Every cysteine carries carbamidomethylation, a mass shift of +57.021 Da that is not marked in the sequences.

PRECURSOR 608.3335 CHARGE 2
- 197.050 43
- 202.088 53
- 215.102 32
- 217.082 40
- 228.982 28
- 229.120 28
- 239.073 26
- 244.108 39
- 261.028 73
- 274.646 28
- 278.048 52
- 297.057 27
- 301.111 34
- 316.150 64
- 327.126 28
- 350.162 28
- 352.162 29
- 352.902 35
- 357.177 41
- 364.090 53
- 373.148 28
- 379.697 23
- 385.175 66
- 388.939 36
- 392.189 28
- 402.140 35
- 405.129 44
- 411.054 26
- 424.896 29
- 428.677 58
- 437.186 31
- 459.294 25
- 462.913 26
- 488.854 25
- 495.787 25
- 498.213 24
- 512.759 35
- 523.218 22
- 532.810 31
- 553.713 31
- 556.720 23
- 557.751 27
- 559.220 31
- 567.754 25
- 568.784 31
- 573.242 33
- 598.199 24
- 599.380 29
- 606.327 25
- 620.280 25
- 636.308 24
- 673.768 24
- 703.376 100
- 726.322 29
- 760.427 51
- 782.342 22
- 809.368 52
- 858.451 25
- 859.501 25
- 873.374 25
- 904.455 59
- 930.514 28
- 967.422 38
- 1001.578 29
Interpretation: VDAAVEKLQDK (probable, 90%)
Elemental formula: C52H90N14O19 | Explained intensity: 9% | Backbone bonds with an ion: 4 of 10 | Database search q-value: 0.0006 | Species: Saccharomyces cerevisiae | Neutral mass: 1214.652 Da
Fragment assignments: 760.427 y_6, 357.177 b_4, 215.102 b_2, 1001.578 y_9, 930.514 y_8, 859.501 y_7

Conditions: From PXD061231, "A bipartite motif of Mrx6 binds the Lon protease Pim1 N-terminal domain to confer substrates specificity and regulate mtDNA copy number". Biological source: Saccharomyces cerevisiae. Experimental condition: material: mitochondria. Proteolysis was carried out with trypsin. The measurements were made on impact II. Note that fragments of known charge are reported as if singly charged.